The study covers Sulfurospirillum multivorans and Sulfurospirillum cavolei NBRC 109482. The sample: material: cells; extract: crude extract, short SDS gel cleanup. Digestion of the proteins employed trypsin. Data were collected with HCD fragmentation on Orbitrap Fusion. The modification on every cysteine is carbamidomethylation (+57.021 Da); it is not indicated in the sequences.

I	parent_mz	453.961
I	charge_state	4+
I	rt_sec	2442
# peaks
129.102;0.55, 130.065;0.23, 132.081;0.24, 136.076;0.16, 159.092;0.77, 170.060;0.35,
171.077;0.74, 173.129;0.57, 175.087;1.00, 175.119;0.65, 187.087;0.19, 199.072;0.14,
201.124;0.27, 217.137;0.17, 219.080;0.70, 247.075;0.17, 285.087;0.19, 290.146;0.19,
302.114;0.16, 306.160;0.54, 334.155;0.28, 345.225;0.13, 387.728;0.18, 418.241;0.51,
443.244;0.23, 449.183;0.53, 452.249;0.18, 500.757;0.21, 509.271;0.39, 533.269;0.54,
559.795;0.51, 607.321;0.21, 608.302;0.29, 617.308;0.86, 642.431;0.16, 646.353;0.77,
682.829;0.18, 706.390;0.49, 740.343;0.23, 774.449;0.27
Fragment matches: {"y1 +R": 175.119, "y2 +D": 290.146, "y3 +K": 418.241, "y4 +D": 533.269, "y5 +L": 646.353, "y6 +K": 774.449, "y6(2+)": 387.728, "y7(2+) +E": 452.249, "y8(2+) +N": 509.271, "y9(2+) +T": 559.795, "y10(2+) +D": 617.308, "y11(2+) +M": 682.829, "y12(2+) +D": 740.343, "b2 +FW": 334.155, "b3 +D": 449.183, "y7-H2O(2+)": 443.244, "y8-NH3(2+)": 500.757, "y10-H2O(2+)": 608.302, "a2": 306.160, "internal-DM-CO": 219.080, "internal-DM": 247.075, "internal-WD": 302.114, "imm. W": 159.092}
Candidate: FWDMDTNEKLDKDR, firm
Mods: none
Chemical formula: C78H117N21O27S
Share of listed intensity explained: 62%
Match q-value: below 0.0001
Precursor neutral mass: 1811.815 Da